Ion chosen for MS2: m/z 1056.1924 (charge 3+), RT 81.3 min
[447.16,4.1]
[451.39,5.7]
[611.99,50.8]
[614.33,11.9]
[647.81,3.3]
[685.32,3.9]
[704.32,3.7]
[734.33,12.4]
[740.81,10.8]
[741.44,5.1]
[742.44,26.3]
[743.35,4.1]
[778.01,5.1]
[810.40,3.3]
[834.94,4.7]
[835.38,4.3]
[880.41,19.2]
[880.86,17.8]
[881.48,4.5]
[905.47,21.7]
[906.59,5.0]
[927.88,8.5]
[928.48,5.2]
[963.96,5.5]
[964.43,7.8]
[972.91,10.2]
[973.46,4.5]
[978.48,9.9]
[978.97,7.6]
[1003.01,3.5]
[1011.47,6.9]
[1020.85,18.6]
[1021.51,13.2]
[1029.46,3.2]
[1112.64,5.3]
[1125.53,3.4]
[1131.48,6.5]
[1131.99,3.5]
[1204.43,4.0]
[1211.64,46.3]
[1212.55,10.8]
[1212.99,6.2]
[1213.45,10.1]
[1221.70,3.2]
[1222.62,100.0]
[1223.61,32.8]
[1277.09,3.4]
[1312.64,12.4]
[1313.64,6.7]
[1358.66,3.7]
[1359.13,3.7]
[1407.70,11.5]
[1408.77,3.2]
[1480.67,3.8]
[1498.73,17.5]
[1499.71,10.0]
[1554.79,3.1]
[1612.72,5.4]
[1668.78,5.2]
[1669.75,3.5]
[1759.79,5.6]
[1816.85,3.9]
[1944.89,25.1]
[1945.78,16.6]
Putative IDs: {"[TMTpro]-STSTESNTVTWNFGQPGYYGAYK[TMTpro]": "very strong, 99%"}
Monoisotopic mass: 3165.5540 Da
Precursor mass error: +0.4 ppm
Intensity explained: 82%
Source protein: Secreted protein (KY5_7565, A0A291QM91)
Location: 135-157
Order not shown by the fragments: S1-E5, S6-N7, G17-Y18
Assignments: 451.39 [y1] | 614.33 [y2] | 685.32 [y3] | 742.44 [y4] | 905.47 [y5] | 1125.53 [y7] | 1222.62 [y8] | 611.99 [y8^2+] | 1407.70 [y10] | 704.32 [y10^2+] | 1554.79 [y11] | 778.01 [y11^2+] | 1668.78 [y12] | 834.94 [y12^2+] | 927.88 [y13^2+] | 978.48 [y14^2+] | 810.40 [b5] | 1011.47 [b7] | 1112.64 [b8] | 1211.64 [b9] | 1312.64 [b10] | 1498.73 [b11] | 1612.72 [b12] | 1759.79 [b13] | 880.41 [b13^2+] | 1816.85 [b14] | 1944.89 [b15] | 972.91 [b15^2+] | 1021.51 [b16^2+] | 1131.48 [b18^2+] | 1212.99 [b19^2+] | 1277.09 [b21^2+] | 1358.66 [b22^2+] | 1480.67 [b11-H2O] | 740.81 [b11-H2O^2+] | 963.96 [b15-H2O^2+] | 743.35 [y4 iso1] | 906.59 [y5 iso1] | 1212.55 [b9 iso1] | 1223.61 [y8 iso1] | 1313.64 [b10 iso1] | 1408.77 [y10 iso1] | 1499.71 [b11 iso1] | 1669.75 [y12 iso1] | 1945.78 [b15 iso1]

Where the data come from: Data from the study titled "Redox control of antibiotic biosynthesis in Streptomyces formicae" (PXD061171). Taxon: Streptomyces formicae. Sample details: material: whole-cell biomass; medium: SFM agar; time: 5 days growth. Proteins were proteolysed with trypsin. Fragmentation by CID; spectra measured on Orbitrap Eclipse. Expect fragment mass errors of up to 0.5 m/z.